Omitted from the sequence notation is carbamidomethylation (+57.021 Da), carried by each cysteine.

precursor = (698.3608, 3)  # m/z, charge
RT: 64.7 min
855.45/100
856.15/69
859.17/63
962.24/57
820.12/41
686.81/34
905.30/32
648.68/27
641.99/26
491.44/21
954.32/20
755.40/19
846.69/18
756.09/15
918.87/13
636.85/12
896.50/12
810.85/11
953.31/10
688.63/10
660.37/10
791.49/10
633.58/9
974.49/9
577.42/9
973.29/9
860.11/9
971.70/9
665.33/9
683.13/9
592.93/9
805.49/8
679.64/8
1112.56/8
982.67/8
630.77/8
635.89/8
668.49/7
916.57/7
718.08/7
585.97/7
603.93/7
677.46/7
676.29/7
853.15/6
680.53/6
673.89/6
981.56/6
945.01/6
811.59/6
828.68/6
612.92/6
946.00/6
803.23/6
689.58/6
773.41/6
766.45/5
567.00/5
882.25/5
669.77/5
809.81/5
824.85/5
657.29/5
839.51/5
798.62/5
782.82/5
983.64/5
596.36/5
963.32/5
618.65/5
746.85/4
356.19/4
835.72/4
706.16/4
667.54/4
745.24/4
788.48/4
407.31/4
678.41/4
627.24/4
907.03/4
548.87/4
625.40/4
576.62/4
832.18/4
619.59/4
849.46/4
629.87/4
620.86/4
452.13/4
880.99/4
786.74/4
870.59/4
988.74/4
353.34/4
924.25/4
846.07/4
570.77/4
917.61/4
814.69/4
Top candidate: GLNVAEVDKADFEKAVMEK
Probability correct: 99%
Modifications: none; Chemical formula: C91H149N23O31S; Explained intensity: 34%; Bond coverage: 10 of 18; Precursor neutral mass: 2092.061 Da; Order taken from the database: V7-D8, K9-D11, F12-K14, A15-V16, M17-K19
Ion assignments:
855.45 y15(2+)
962.24 y17(2+)
820.12 y14(2+)
905.30 y16(2+)
648.68 y11(2+)
641.99 y17(3+)
491.44 y8(2+)
755.40 y13(2+)
577.42 y5
665.33 b7-18
679.64 y18(3+)
1112.56 b11
981.56 y8
407.31 y3

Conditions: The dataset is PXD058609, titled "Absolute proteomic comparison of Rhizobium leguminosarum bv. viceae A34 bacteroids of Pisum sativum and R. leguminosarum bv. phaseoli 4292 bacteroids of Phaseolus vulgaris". Experimental condition: material: root nodule bacteroids. Proteolysis was carried out with trypsin. Spectra were recorded on LTQ Orbitrap using CID fragmentation. The fragment scans are low resolution (about ±0.5 m/z).